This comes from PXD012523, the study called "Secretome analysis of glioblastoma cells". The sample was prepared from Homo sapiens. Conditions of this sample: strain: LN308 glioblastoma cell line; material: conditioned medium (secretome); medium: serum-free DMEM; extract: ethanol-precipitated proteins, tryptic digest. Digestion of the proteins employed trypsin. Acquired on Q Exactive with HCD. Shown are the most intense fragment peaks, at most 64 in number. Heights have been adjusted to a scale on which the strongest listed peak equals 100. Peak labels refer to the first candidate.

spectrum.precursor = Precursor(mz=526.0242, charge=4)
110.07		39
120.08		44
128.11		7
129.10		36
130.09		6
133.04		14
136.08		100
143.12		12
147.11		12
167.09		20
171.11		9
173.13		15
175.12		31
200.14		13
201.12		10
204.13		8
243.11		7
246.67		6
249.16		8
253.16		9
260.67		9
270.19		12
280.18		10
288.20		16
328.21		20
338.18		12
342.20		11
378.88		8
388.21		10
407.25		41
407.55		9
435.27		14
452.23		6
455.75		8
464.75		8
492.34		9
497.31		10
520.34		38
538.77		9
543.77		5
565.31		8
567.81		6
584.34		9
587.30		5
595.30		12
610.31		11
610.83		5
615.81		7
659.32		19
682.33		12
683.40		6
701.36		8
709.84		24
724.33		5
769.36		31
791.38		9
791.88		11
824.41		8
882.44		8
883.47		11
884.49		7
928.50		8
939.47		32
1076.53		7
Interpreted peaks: 136.08 [Y immonium] | 120.08 [F immonium] | 407.25 [b_3] | 110.07 [H immonium] | 520.34 [b_4] | 939.47 [y_8] | 769.36 [y_6] | 175.12 [y_1] | 709.84 [y_13^2] | 659.32 [y_12^2] | 288.20 [y_2] | 173.13 [internal LS-28] | 435.27 [y_3] | 133.04 [C(cam) immonium] | 270.19 [b_2] | 143.12 [internal GL-28] | 682.33 [y_5] | 595.30 [y_4] | 791.88 [y_14^2+i] | 610.31 [b_11^2] | 342.20 [b_5^2] | 201.12 [internal LS] | 388.21 [b_10^3] | 260.67 [b_4^2] | 791.38 [y_14^2] | 538.77 [y_9^2] | 492.34 [a_4] | 253.16 [b_2-17] | 171.11 [internal GL] | 455.75 [b_8-18^2] | 882.44 [y_7] | 204.13 [b_3^2] | 928.50 [b_8] | 701.36 [b_13-18^2] | 464.75 [b_8^2] | 1076.53 [y_9] | 615.81 [y_11^2] | 683.40 [b_5]
Peptide candidates:
#1 LRHLYTSGPHGLSSC(cam)FLR | 0.99
PTMs: carbamidomethylation on C15 | Elemental formula: C93H145N29O25S | Calculated monoisotopic mass: 2100.0687 Da | Matched intensity: 72% | Cleavages seen: 16 of 17 | From protein: Fibroblast growth factor 19 (FGF19, O95750) | Taxon: Homo sapiens | Order not shown by the fragments: L1-R2